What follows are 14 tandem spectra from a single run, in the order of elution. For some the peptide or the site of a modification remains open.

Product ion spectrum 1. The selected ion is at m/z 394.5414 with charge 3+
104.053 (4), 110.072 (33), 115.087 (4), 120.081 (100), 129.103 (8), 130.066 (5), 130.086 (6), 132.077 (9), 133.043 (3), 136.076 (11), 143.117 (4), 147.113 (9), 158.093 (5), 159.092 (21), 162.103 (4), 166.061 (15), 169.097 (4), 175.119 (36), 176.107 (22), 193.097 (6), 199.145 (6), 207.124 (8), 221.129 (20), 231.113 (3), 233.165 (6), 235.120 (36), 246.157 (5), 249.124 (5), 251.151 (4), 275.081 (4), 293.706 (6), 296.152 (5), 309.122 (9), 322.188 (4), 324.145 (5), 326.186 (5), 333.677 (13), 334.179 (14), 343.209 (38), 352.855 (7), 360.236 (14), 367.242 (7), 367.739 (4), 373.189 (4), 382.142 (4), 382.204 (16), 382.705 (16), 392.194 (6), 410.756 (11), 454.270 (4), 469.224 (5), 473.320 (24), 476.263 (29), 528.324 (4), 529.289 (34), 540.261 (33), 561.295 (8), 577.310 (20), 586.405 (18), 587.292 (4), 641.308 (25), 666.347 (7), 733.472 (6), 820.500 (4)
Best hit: NC[Carbamidomethyl]SSFLIK[Carbamidomethyl]R, probability 90%
Modifications: carbamidomethylation on C2 and carbamidomethylation on K8 | Bond coverage: 7 of 8
Ions assigned:
  120.081 imm(F)
  133.043 imm(C(cam))
  158.093 y1-NH3+
  175.119 y1+
  275.081 b2+
  293.706 y4++
  343.209 y2-NH3+
  360.236 y2+
  367.242 y5++
  410.756 y6++
  454.270 y7++
  473.320 y3+
  586.405 y4+
  733.472 y5+
  820.500 y6+

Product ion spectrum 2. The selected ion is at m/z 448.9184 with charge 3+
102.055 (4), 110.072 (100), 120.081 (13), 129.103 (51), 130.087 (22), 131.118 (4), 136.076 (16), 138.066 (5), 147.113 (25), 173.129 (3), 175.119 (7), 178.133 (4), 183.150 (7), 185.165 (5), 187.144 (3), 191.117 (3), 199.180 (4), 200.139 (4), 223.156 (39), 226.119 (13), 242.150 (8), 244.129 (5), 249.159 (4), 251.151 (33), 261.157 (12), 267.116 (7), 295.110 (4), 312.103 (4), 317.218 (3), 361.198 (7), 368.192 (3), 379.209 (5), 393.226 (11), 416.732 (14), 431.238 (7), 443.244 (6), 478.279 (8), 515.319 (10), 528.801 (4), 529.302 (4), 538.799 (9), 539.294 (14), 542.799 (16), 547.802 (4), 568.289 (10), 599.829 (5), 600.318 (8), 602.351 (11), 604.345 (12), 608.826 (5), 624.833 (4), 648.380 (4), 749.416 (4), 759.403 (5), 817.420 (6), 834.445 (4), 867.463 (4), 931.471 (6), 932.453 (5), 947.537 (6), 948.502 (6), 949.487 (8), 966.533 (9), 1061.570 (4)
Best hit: HLQVLH[Carbamidomethyl]IGENK, probability 65%; alternatively other, probability 35%
Ions assigned:
  102.055 imm(E)
  110.072 imm(H)
  129.103 y1-H2O+
  130.087 y1-NH3+
  147.113 y1+
  223.156 a2+
  242.150 int. LQ
  244.129 y2-NH3+
  251.151 b2+
  261.157 y2+
  361.198 b3-H2O+
  379.209 b3+
  393.226 b6++
  443.244 parent-NH3+++
  478.279 b4+
  538.799 y9-H2O++
  539.294 y9-NH3++
  542.799 b9++
  547.802 y9++
  604.345 y10++
  867.463 y7+
  966.533 y8+

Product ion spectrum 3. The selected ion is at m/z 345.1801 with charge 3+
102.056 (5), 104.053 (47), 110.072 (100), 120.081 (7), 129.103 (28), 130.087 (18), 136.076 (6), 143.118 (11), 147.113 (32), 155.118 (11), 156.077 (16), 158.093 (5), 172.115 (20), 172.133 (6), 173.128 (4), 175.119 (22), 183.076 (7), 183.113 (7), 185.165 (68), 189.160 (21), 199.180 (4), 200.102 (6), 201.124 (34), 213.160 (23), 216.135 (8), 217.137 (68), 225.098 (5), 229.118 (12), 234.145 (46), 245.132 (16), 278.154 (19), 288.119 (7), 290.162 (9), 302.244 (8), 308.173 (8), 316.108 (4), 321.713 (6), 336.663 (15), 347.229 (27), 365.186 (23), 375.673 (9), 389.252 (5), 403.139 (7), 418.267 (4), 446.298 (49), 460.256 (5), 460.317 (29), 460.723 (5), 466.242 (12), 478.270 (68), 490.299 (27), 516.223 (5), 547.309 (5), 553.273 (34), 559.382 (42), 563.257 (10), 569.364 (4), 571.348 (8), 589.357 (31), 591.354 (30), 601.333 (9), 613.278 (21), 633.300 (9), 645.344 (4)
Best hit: LGIHPLSC[Carbamidomethyl]H, probability 90%
Modifications: carbamidomethylation on C8 | Bond coverage: 7 of 8
Ions assigned:
  110.072 imm(H)
  143.118 a2+
  156.077 y1+
  316.108 y2+
  375.673 y6++
  403.139 y3+
  460.723 y8++
  516.223 y4+
  613.278 y5+

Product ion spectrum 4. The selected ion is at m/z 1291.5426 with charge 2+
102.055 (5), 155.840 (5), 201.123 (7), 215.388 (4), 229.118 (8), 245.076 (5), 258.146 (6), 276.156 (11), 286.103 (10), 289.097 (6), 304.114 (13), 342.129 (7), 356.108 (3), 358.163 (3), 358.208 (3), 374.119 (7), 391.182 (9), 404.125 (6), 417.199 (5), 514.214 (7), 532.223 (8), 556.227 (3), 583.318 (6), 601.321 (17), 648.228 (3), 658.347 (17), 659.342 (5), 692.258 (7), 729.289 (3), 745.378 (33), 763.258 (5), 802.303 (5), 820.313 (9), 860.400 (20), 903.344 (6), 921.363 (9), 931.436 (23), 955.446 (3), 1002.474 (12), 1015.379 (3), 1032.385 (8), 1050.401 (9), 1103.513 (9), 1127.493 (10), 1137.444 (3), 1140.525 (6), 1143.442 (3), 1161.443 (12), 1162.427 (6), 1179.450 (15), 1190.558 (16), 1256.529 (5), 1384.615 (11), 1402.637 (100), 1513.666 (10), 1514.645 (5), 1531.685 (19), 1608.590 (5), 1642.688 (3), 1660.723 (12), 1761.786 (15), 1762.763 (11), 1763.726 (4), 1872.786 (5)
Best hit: SSELDC[Carbamidomethyl]QTEEPDSTAADSGPLDEK selected as M+1, probability 99%
Modifications: carbamidomethylation on C6 | Bond coverage: 18 of 23
Ions assigned:
  102.055 imm(E)
  201.123 int. LD-CO
  229.118 int. LD
  245.076 int. DE
  258.146 y2-H2O+
  276.156 y2+
  286.103 b3-H2O+
  289.097 int. C[Carbamidomethyl]Q
  304.114 b3+
  342.129 int. EPD
  358.163 int. ELD
  391.182 y3+
  404.125 int. DC[Carbamidomethyl]Q
  417.199 b4+
  514.214 b5-H2O+
  532.223 b5+
  601.321 y5+
  658.347 y6+
  692.258 b6+
  745.378 y7+
  802.303 b7-H2O+
  820.313 b7+
  860.400 y8+
  903.344 b8-H2O+
  921.363 b8+
  931.436 y9+
  1002.474 y10+
  1032.385 b9-H2O+
  1050.401 b9+
  1103.513 y11+
  1161.443 b10-H2O+
  1162.427 b10-NH3+
  1179.450 b10+
  1190.558 y12+
  1384.615 y14-H2O+
  1402.637 y14+
  1513.666 y15-H2O+
  1514.645 y15-NH3+
  1531.685 y15+
  1660.723 y16+
  1761.786 y17+
  1872.786 y18-NH3+

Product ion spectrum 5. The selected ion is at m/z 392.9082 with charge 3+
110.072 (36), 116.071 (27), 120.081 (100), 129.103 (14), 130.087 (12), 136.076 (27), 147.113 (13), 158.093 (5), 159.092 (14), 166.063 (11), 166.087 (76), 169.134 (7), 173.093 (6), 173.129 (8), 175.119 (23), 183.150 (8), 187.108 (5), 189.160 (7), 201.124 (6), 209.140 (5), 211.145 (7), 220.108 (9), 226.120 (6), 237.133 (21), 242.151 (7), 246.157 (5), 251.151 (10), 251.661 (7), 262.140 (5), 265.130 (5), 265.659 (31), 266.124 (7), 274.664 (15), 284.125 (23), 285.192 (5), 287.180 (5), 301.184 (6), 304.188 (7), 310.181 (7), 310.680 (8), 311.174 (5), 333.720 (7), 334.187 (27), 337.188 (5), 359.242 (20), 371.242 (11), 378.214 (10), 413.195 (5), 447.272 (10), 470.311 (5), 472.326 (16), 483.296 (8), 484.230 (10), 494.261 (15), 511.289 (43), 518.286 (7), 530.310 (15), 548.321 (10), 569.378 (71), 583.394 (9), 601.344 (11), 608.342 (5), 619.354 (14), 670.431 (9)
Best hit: DK[Carbamidomethyl]PLPPLLAR, probability 60%; alternatively [Carbamidomethyl]-DKPLPPLLAR, probability 10%; alternatively other, probability 30%
The site of the modification is ambiguous.
Ions assigned, assuming the first:
  158.093 y1-NH3+
  175.119 y1+
  246.157 y2+
  284.125 b2-NH3+
  285.192 y5++
  333.720 y6++
  359.242 y3+
  472.326 y4+
  483.296 a4+
  494.261 b4-NH3+
  511.289 b4+
  569.378 y5+
  608.342 b5+

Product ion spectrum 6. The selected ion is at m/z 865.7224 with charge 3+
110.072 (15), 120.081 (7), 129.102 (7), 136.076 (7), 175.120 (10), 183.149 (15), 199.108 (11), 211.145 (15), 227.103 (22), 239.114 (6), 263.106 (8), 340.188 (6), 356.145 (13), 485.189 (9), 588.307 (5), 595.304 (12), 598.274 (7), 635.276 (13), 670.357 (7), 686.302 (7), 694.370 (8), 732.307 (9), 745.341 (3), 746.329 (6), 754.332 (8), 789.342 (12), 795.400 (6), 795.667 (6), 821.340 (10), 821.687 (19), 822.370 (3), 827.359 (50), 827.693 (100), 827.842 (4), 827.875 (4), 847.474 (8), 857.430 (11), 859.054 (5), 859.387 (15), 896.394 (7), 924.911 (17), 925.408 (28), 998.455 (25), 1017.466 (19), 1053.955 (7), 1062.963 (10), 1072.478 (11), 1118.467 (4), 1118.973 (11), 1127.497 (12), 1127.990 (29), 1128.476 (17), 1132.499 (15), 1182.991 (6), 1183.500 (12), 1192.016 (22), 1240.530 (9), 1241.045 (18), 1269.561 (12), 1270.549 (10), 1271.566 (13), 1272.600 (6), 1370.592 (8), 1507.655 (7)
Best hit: LPEEEFGHFHTHDC[Carbamidomethyl]YVFLC[Carbamidomethyl]R selected as M+2, probability 99%
Modifications: carbamidomethylation on C14 and carbamidomethylation on C19 | Bond coverage: 17 of 19
Ions assigned:
  110.072 imm(H)
  120.081 imm(F)
  136.076 imm(Y)
  175.120 y1+
  183.149 a2+
  199.108 int. PE-CO
  211.145 b2+
  227.103 int. PE
  239.114 int. HT
  340.188 b3+
  356.145 int. PEE
  485.189 int. PEEE
  595.304 y4+
  598.274 b5+
  635.276 y9++
  694.370 y5+
  745.341 b6+
  754.332 y11++
  827.359 y19+++
  827.693 y19+++ 13C
  827.875 y12++
  857.430 y6+
  859.054 parent-H2O+++
  859.387 parent-NH3+++
  896.394 y13++
  924.911 y14++
  925.408 y14++ 13C
  998.455 y15++
  1017.466 y7+
  1053.955 y16-H2O++
  1062.963 y16++
  1118.467 y17-H2O++
  1118.973 y17-NH3++
  1127.497 y17++
  1127.990 y17++ 13C
  1132.499 y8+
  1182.991 y18-H2O++
  1183.500 y18-NH3++
  1192.016 y18++
  1240.530 y19++
  1269.561 y9+
  1370.592 y10+
  1507.655 y11+

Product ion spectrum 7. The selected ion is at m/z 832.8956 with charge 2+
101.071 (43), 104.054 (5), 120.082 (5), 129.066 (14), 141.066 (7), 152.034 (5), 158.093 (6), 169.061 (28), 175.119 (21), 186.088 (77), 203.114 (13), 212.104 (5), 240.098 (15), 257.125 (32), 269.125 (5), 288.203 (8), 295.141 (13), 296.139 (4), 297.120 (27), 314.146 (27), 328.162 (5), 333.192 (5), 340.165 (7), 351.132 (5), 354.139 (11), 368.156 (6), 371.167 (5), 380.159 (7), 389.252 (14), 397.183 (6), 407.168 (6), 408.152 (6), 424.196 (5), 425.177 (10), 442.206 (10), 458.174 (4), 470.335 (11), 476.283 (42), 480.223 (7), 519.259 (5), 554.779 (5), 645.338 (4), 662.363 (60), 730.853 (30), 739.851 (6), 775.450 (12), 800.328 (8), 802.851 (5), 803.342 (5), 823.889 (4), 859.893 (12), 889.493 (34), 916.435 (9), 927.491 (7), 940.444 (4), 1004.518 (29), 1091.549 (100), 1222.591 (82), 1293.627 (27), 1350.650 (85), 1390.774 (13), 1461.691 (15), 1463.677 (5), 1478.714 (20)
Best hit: GQQGAMSDNIWSTLR selected as M+1, probability 99%
Modifications: none | Bond coverage: 13 of 14
Ions assigned:
  101.071 imm(Q)
  104.054 imm(M)
  129.066 int. GA
  158.093 a2+
  169.061 b2-NH3+
  175.119 y1+
  186.088 b2+
  257.125 int. QQ
  288.203 y2+
  296.139 b3-H2O+
  297.120 b3-NH3+
  314.146 b3+
  354.139 b4-NH3+
  371.167 b4+
  389.252 y3+
  424.196 b5-H2O+
  425.177 b5-NH3+
  442.206 b5+
  476.283 y4+
  645.338 y5-NH3+
  662.363 y5+
  730.853 y13-H2O++
  739.851 y13++
  775.450 y6+
  823.889 parent-NH3++
  889.493 y7+
  1004.518 y8+
  1091.549 y9+
  1222.591 y10+
  1293.627 y11+
  1350.650 y12+
  1461.691 y13-NH3+
  1478.714 y13+

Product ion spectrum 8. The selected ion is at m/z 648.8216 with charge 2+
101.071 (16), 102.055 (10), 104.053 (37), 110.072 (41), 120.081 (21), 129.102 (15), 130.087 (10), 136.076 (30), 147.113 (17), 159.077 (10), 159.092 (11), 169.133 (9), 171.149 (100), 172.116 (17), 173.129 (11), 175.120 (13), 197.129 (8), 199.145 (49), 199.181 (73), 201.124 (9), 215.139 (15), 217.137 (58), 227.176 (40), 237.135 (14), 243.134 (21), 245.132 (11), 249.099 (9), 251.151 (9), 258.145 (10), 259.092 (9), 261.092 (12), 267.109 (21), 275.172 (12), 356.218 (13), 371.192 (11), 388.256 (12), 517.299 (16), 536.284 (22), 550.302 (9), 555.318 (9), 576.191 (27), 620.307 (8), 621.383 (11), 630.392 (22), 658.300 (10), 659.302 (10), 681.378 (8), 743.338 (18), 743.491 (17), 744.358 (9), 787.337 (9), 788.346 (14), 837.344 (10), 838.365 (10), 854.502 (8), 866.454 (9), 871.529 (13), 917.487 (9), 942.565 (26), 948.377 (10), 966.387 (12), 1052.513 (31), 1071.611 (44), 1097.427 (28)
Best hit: MLGEFVNMVEK, probability 65%; alternatively other, probability 35%
Ions assigned:
  102.055 imm(E)
  104.053 imm(M)
  120.081 imm(F)
  129.102 y1-H2O+
  130.087 y1-NH3+
  147.113 y1+
  217.137 a2+
  245.132 b2+
  258.145 y2-H2O+
  620.307 y5+
  866.454 y7+
  1052.513 y9+

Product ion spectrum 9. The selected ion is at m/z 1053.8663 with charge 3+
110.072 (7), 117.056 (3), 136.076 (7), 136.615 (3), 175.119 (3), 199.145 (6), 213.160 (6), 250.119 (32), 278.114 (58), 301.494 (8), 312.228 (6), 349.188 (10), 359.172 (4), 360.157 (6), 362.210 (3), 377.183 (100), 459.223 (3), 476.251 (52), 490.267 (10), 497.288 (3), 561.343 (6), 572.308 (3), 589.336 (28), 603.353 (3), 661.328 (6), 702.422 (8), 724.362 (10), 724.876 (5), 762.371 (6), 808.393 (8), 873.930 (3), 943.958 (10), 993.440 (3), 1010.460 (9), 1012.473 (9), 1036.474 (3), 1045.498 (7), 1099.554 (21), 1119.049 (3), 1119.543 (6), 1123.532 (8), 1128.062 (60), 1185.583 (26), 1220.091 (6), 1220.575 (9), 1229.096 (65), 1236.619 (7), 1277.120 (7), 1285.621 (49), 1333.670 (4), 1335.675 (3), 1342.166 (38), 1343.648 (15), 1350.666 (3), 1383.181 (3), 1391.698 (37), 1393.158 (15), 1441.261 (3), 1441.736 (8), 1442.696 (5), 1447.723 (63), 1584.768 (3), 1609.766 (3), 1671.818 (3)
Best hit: NYVVIISDGPTINTSHPPQISYTGPSSTGR selected as M+1, probability 99%
Modifications: none | Bond coverage: 17 of 29
Ions assigned:
  110.072 imm(H)
  136.076 imm(Y)
  175.119 y1+
  199.145 int. VV
  213.160 int. VI
  250.119 a2+
  278.114 b2+
  312.228 int. VVI
  349.188 a3+
  359.172 b3-H2O+
  360.157 b3-NH3+
  362.210 int. YVV
  377.183 b3+
  459.223 b4-NH3+
  476.251 b4+
  561.343 a5+
  572.308 b5-NH3+
  589.336 b5+
  661.328 y7+
  702.422 b6+
  724.362 y14++
  762.371 y8+
  943.958 y18++
  1012.473 y10+
  1099.554 y21++
  1119.049 y22-H2O++
  1119.543 y22-NH3++
  1128.062 y22++
  1185.583 y23++
  1220.091 y24-H2O++
  1220.575 y24-NH3++
  1229.096 y24++
  1277.120 y25-NH3++
  1285.621 y25++
  1333.670 y26-NH3++
  1342.166 y26++
  1350.666 y13+
  1383.181 y27-NH3++
  1391.698 y27++
  1441.261 y28++
  1447.723 y14+
  1584.768 y15+
  1671.818 y16+

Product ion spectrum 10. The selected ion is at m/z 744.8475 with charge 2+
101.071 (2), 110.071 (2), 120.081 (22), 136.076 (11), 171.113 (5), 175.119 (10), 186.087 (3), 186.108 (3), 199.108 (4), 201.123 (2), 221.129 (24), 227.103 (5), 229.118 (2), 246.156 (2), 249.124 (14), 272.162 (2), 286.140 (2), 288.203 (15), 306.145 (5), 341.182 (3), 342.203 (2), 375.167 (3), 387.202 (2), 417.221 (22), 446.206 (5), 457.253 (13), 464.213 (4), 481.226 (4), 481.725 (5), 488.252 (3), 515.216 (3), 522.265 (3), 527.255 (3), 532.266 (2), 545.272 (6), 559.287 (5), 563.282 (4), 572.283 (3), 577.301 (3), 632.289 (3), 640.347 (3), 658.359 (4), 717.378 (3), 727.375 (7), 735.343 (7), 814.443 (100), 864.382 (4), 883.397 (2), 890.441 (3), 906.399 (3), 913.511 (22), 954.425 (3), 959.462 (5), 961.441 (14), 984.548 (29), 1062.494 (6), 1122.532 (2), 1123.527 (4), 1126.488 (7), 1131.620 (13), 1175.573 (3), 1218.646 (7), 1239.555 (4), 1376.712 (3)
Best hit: TFLGDAM[Oxidation]DVFEAR selected as M+1, probability 85%; alternatively other, probability 15%
Modifications: oxidation on M7 | Bond coverage: 7 of 12
Ions assigned:
  120.081 imm(F)
  175.119 y1+
  221.129 a2+
  246.156 y2+
  249.124 b2+
  522.265 y4+
  735.343 parent-H2O++
  883.397 y7+
  890.441 y8-CH4SO+
  954.425 y8+
  1126.488 y10+
  1175.573 y11-CH4SO+
  1239.555 y11+

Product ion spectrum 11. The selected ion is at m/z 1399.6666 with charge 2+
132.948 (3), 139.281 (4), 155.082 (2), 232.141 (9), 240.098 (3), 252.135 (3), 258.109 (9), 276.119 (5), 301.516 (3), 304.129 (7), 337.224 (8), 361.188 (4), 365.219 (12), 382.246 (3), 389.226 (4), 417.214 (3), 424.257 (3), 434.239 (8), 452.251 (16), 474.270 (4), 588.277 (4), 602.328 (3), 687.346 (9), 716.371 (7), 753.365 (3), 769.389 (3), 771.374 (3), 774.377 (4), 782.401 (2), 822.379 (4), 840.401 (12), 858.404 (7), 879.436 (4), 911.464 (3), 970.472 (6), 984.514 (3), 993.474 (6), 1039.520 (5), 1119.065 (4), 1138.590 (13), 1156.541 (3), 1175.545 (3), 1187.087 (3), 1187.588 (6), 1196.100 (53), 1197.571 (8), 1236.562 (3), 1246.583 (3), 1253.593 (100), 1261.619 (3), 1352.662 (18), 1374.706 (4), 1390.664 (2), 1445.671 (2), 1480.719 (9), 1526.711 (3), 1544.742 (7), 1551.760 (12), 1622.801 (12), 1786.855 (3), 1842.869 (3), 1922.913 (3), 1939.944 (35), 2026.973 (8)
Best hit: STSMPGPLSPGYAAQVPYNYNQLEGR selected as M+1, probability 99%
Modifications: none | Bond coverage: 19 of 25
Ions assigned:
  155.082 int. PG
  232.141 y2+
  252.135 int. PGP
  258.109 b3-H2O+
  276.119 b3+
  361.188 y3+
  365.219 int. PGPL
  452.251 int. PGPLS
  474.270 y4+
  588.277 int. PGYAAQ
  602.328 y5+
  716.371 y6+
  753.365 b8-H2O+
  771.374 b8+
  840.401 b9-H2O+
  858.404 b9+
  879.436 y7+
  970.472 y17++
  993.474 y8+
  1119.065 y20++
  1156.541 y9+
  1175.545 b12+
  1187.087 y22-H2O++
  1187.588 y22-NH3++
  1196.100 y22++
  1236.562 y10-NH3+
  1246.583 b13+
  1253.593 y10+
  1261.619 y23++
  1352.662 y11+
  1390.664 parent-NH3++
  1445.671 b15+
  1480.719 y12+
  1544.742 b16+
  1551.760 y13+
  1622.801 y14+
  1786.855 b18-H2O+
  1842.869 y16+
  1922.913 y17-NH3+
  1939.944 y17+
  2026.973 y18+

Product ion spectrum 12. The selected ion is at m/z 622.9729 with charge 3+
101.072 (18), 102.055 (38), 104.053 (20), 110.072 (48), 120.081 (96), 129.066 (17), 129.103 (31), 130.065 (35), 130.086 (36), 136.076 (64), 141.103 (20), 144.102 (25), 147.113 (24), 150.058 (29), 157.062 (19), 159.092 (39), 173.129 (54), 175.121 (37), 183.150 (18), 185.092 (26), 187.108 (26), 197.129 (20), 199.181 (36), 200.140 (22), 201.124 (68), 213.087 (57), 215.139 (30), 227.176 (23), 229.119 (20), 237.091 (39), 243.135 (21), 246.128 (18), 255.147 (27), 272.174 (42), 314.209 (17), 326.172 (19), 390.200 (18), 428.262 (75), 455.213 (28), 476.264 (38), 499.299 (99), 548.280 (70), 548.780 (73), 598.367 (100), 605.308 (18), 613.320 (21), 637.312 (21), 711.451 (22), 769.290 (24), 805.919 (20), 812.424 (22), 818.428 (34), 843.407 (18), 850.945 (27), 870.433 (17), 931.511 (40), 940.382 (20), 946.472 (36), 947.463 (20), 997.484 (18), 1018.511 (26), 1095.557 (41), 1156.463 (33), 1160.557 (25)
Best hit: SDPDLEIPWAQHPFGR selected as M+2, probability 85%; alternatively other, probability 15%
Modifications: none | Bond coverage: 5 of 15
Ions assigned:
  101.072 imm(Q)
  102.055 imm(E)
  110.072 imm(H)
  120.081 imm(F)
  159.092 imm(W)
  175.121 y1+
  476.264 y4+
  548.280 y9++
  548.780 y9++ 13C
  613.320 y5+
  812.424 y7+
  1095.557 y9+

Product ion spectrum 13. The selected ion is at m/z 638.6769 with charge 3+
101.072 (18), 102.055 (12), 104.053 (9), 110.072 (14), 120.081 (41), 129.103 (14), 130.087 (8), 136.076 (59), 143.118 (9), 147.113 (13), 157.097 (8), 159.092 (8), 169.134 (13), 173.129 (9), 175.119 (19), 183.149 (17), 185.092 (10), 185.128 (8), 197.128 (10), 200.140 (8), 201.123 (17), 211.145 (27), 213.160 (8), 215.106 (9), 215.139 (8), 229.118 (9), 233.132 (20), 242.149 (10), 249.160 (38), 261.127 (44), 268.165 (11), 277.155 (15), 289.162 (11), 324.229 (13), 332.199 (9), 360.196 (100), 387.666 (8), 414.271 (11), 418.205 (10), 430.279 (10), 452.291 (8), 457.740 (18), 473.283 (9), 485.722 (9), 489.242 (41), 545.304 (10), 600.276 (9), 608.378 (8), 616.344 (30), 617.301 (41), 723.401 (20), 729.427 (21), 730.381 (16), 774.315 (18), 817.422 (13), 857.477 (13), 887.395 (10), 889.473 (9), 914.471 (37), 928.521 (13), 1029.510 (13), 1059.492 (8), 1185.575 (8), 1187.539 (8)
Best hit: YIPLIQGVDPSLQAENR selected as M+1, probability 99%
Modifications: none | Bond coverage: 11 of 16
Ions assigned:
  101.072 imm(Q)
  102.055 imm(E)
  136.076 imm(Y)
  175.119 y1+
  249.160 a2+
  277.155 b2+
  289.162 y2+
  324.229 int. IPL
  418.205 y3+
  452.291 int. PLIQ
  457.740 y8++
  489.242 y4+
  600.276 y5-NH3+
  608.378 int. PLIQGV
  617.301 y5+
  730.381 y6+
  817.422 y7+
  914.471 y8+
  1029.510 y9+
  1185.575 y11+

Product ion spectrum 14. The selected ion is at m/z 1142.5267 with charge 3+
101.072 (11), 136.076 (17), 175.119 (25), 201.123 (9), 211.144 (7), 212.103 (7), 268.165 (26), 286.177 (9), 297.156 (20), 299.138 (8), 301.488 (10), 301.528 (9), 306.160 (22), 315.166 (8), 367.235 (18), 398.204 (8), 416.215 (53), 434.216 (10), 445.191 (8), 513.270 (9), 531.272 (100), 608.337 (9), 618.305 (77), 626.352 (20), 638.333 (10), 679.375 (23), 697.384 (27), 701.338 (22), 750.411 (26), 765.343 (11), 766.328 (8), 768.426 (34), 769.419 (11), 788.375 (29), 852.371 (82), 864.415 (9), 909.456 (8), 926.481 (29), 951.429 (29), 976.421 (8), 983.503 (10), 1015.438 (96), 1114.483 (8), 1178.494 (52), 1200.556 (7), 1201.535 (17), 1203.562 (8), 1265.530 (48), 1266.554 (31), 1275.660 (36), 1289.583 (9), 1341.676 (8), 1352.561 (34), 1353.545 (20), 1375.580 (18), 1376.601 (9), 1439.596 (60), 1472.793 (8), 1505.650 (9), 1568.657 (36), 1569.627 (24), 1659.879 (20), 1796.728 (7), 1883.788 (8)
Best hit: VSQTPIAAGTGPNFSLSDLESSSYYSM[Oxidation]SPGAMR selected as M+1, probability 98%
Modifications: oxidation on M27 | Bond coverage: 24 of 32
Ions assigned:
  101.072 imm(Q)
  136.076 imm(Y)
  175.119 y1+
  201.123 int. SL
  211.144 int. PI
  212.103 int. PN
  297.156 b3-H2O+
  306.160 y2+
  315.166 b3+
  398.204 b4-H2O+
  416.215 b4+
  434.216 y4+
  445.191 int. SDLE
  513.270 b5+
  531.272 y5+
  608.337 b6-H2O+
  618.305 y6+
  626.352 b6+
  679.375 b7-H2O+
  697.384 b7+
  701.338 y7-CH4SO+
  750.411 b8-H2O+
  765.343 y7+
  768.426 b8+
  788.375 y8-CH4SO+
  852.371 y8+
  909.456 b10-NH3+
  926.481 b10+
  983.503 b11+
  1015.438 y9+
  1178.494 y10+
  1201.535 y11-CH4SO+
  1265.530 y11+
  1341.676 b14+
  1352.561 y12+
  1439.596 y13+
  1568.657 y14+
  1796.728 y16+
  1883.788 y17+

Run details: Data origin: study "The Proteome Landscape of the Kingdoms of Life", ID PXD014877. Conditions of this sample: organism: Gallus gallus; fraction: high-pH fraction 7. The proteins were cleaved with trypsin. The instrument was Q Exactive, and the fragmentation method was HCD.